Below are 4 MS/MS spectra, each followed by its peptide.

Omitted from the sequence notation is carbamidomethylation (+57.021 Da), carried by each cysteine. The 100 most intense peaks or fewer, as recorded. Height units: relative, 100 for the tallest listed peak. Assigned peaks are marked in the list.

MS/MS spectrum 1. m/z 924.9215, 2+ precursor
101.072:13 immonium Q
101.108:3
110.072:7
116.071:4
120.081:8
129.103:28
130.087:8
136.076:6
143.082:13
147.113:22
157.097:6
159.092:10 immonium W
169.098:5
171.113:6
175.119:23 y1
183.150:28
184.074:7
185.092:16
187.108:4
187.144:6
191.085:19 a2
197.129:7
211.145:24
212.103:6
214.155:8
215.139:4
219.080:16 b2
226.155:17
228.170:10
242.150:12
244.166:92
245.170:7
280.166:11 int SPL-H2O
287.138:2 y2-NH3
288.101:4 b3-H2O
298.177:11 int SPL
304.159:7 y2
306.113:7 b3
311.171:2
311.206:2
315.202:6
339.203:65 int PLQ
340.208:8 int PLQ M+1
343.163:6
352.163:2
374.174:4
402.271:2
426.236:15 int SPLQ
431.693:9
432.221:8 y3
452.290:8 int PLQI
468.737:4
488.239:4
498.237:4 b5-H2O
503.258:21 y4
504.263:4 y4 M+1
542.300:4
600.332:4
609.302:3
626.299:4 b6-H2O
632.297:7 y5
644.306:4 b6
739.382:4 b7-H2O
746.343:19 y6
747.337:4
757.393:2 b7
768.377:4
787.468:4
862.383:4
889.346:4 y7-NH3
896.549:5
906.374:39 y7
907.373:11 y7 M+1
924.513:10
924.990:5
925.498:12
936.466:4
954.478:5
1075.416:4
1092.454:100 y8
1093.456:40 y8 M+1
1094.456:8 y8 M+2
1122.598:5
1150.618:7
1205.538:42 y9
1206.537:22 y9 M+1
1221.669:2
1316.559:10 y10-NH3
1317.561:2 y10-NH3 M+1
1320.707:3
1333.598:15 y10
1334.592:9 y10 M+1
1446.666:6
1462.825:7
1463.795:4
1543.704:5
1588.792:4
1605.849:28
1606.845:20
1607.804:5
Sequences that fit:
- SMSPLQIWCNEAQER (prob. 0.99)
Mass error: -0.5 ppm; Bond coverage: 12 of 14; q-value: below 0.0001

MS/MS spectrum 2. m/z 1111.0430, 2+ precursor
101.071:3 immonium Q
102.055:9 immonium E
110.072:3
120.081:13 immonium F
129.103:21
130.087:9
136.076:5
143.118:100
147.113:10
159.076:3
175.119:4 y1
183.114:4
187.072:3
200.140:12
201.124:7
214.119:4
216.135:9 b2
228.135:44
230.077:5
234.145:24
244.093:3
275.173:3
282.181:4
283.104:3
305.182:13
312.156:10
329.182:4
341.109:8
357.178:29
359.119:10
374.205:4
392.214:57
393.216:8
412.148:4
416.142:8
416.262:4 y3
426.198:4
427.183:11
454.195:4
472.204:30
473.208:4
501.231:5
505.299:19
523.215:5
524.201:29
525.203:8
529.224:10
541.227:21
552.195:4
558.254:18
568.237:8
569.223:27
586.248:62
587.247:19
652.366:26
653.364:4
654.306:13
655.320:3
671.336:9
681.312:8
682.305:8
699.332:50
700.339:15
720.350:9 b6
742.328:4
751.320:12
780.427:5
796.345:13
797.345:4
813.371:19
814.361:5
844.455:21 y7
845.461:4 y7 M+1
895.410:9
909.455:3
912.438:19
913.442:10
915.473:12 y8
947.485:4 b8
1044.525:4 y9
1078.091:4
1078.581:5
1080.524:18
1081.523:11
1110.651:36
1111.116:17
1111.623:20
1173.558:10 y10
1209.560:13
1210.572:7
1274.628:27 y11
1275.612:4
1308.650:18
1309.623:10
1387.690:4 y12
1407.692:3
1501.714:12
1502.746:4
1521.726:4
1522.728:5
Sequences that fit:
- KSDFELNITEEAPTTEQLR (prob. 0.90)
Mass error: -8.8 ppm; Bond coverage: 10 of 18; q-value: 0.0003

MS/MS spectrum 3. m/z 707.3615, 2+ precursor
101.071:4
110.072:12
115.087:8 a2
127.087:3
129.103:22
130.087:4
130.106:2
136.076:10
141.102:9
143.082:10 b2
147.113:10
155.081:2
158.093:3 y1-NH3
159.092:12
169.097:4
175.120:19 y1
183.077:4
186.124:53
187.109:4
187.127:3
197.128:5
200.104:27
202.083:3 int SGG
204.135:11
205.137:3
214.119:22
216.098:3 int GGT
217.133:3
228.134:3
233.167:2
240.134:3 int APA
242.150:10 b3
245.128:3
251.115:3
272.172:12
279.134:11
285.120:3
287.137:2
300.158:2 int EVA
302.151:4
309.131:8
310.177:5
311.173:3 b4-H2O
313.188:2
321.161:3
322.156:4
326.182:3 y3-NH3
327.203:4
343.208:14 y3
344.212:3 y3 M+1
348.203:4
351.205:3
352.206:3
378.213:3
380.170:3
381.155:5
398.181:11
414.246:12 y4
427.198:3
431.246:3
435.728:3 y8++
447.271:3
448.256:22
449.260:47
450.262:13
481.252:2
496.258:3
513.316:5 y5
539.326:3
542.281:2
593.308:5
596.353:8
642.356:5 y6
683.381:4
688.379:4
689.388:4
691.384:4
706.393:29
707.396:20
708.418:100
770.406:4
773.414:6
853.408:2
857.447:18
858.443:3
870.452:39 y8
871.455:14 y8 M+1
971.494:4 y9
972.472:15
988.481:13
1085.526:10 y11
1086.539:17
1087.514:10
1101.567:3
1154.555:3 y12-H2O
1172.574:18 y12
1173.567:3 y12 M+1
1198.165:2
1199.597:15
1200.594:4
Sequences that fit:
- AAVSGGTPMEVAPAR (prob. 0.99)
Mass error: +0.2 ppm; Bond coverage: 10 of 14; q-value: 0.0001

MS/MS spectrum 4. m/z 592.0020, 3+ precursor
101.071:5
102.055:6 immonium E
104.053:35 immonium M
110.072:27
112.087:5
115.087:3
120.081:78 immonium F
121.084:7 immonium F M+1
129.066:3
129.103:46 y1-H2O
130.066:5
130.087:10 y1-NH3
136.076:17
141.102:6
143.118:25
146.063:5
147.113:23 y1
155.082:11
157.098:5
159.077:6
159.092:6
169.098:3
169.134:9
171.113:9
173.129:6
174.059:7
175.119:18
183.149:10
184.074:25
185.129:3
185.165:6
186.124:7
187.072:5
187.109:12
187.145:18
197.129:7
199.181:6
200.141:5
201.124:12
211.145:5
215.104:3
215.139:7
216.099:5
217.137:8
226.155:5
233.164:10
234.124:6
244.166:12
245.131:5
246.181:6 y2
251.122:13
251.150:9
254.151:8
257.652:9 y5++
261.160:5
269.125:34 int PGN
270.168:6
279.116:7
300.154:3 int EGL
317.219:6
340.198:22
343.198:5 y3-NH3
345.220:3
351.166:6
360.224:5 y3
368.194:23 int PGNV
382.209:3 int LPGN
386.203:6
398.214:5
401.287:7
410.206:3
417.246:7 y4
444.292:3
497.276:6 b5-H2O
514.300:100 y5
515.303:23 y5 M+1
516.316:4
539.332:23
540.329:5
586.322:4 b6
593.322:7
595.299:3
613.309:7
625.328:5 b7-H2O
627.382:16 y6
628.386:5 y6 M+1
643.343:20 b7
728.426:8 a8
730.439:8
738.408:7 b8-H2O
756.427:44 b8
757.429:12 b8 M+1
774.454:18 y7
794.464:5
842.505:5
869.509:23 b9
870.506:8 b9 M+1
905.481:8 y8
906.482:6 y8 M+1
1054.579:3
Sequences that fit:
- KSEGLAGLIMFLPGNVK (prob. 0.99)
Mass error: -1.0 ppm; Bond coverage: 11 of 16; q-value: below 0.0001

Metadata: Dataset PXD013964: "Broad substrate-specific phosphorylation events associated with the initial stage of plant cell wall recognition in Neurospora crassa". Sample: Neurospora crassa. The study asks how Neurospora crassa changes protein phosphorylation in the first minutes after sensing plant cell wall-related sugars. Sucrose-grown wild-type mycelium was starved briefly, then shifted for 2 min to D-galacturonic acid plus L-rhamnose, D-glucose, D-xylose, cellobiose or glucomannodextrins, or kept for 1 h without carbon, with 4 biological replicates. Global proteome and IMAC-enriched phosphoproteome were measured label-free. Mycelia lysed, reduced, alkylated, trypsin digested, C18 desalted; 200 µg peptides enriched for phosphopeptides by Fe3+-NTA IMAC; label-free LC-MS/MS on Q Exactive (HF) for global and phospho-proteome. Experimental condition: strain: FGSC 2489; genotype: wild type; medium: Vogel's salts, pre-grown on 2% sucrose; treatment: D-galacturonic acid + L-rhamnose; dose: 1 mM each; time: 2 minute. The peptides come from proteins digested with trypsin.